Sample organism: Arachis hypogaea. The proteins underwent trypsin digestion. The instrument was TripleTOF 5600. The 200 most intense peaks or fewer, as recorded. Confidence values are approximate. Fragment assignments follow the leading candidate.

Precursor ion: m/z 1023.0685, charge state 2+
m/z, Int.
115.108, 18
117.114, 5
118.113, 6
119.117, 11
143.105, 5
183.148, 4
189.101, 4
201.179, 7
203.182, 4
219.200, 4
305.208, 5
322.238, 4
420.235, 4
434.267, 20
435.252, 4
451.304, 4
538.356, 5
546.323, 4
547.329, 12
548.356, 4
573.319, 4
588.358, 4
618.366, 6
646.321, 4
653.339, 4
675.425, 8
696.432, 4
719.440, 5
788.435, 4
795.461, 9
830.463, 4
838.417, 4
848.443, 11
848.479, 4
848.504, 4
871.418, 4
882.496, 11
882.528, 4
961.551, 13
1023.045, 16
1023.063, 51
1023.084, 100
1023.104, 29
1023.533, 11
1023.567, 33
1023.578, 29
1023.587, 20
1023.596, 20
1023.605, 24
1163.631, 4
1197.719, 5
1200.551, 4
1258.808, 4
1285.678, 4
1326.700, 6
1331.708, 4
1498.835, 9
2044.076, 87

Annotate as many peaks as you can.
tag reporter	115.108
tag reporter	117.114
tag reporter	118.113
tag reporter	119.117
y2	538.356
b2	547.329
b3	618.366
y4	696.432
b4	719.440
b5-H2O	830.463
b5	848.479
y6	882.528
b6	961.551
precursor^2	1023.084
b8	1163.631
y9	1197.719
y12	1498.835

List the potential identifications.
[iTRAQ8plex]-EIATEITTSVASSK[iTRAQ8plex]
P(correct): 99%